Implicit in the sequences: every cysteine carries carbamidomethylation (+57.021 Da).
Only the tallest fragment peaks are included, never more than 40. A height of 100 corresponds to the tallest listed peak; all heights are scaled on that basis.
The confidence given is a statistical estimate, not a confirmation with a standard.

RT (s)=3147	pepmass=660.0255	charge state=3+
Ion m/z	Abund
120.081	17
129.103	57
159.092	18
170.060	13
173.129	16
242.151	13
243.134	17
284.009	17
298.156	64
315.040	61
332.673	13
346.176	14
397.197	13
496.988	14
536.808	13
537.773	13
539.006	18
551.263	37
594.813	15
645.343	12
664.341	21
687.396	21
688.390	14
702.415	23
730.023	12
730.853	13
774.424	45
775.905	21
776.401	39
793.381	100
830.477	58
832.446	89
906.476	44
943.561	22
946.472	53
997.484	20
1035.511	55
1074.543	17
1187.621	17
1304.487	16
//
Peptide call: WKLYSILQGDSPTKWR, 90%
PTMs: none; Mass error: +3.8 ppm; Bond coverage: 7 of 15; Organism: Homo sapiens; Precursor neutral mass: 1977.055 Da; Order not fixed by the main ion series: W1-K2, Y4-I6, G9-D10, P12-R16
Fragment assignments:
687.396 y5
774.424 y6
946.472 y8
1074.543 y9
537.773 y9^2+
1187.621 y10
775.905 y13^2+
832.446 y14^2+
298.156 b2-NH3
159.092 immonium W
776.401 y13^2+ 13C

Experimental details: Sample source (organism): Homo sapiens. Digestion: trypsin. Spectra were acquired by HCD fragmentation.